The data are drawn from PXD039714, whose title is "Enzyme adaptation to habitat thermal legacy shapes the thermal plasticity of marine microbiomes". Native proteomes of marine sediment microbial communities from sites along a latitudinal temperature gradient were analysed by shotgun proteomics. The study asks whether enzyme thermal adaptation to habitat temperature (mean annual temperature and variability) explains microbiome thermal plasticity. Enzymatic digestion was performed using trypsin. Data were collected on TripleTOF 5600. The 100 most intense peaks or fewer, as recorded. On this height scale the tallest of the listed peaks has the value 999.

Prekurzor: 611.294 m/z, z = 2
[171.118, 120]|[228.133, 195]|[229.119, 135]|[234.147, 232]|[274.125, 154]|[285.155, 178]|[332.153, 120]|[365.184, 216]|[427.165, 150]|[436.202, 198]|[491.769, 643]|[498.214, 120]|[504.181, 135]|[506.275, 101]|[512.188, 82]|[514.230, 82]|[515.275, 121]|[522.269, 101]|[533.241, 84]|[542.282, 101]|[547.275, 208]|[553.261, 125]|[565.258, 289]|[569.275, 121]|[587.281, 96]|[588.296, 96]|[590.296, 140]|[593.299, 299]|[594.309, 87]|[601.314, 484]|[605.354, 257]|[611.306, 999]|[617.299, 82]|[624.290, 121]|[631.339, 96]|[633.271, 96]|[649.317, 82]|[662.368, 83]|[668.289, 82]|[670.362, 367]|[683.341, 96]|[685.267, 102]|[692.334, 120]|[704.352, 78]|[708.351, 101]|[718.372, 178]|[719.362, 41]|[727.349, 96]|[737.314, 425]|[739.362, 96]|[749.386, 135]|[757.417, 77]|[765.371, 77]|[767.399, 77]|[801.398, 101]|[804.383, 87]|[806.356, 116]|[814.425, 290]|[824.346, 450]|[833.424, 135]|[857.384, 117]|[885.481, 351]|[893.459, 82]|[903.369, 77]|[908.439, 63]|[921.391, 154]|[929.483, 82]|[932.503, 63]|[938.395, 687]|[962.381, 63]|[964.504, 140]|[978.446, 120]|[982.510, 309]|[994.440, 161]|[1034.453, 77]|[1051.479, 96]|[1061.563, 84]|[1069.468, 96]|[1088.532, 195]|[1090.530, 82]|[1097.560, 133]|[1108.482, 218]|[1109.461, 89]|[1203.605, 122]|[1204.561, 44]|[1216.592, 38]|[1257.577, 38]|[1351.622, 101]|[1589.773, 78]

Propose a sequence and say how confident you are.
LGLNSGDEAMSK (prob. 95%)

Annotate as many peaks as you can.
m/z 234.147: y2
m/z 285.155: internal-GLN
m/z 365.184: y3
m/z 565.258: y5
m/z 737.314: y7
m/z 824.346: y8
m/z 857.384: b9
m/z 938.395: y9
m/z 1034.453: y10-NH3
m/z 1051.479: y10
m/z 1108.482: y11

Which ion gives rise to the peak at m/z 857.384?
m/z 857.384 is due to b9, that is, the first 9 residues (LGLNSGDEA), charge 1+.

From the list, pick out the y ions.
y2, y3, y5, y7, y8, y9, y10 and y11.

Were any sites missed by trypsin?
Zero.